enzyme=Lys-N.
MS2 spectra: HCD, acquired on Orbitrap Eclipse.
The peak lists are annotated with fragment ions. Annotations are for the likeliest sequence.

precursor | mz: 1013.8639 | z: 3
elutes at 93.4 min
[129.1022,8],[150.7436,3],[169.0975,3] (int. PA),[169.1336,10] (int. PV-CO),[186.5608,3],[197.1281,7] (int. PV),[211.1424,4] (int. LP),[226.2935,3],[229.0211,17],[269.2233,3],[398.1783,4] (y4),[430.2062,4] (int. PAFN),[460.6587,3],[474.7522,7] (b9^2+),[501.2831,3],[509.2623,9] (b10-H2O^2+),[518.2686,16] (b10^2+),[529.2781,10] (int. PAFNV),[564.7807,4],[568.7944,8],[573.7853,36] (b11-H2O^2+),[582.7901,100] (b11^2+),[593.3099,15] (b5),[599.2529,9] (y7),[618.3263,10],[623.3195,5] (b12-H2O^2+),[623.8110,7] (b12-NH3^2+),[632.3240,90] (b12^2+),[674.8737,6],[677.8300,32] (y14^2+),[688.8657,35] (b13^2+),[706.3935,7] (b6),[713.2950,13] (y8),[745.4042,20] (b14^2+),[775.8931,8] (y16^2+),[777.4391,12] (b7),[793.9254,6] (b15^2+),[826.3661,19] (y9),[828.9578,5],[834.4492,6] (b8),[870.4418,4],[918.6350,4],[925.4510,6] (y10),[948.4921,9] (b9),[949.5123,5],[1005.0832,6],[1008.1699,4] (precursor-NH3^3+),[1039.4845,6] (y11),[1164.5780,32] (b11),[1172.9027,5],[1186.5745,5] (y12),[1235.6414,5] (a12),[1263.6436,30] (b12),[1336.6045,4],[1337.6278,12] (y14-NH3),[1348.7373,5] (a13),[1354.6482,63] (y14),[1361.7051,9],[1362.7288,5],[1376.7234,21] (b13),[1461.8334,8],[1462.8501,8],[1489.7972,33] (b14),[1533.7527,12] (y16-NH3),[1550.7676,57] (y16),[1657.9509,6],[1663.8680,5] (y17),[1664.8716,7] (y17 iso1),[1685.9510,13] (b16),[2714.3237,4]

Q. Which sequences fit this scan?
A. RHIADLAGNSEVILPVPAFNVINGGSHAGN - 0.99

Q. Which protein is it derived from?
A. Alpha-enolase (ENO1, P06733), residues 132 to 161.

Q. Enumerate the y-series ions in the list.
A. y4, y7, y8, y9, y10, y11, y12, y14, y16 and y17.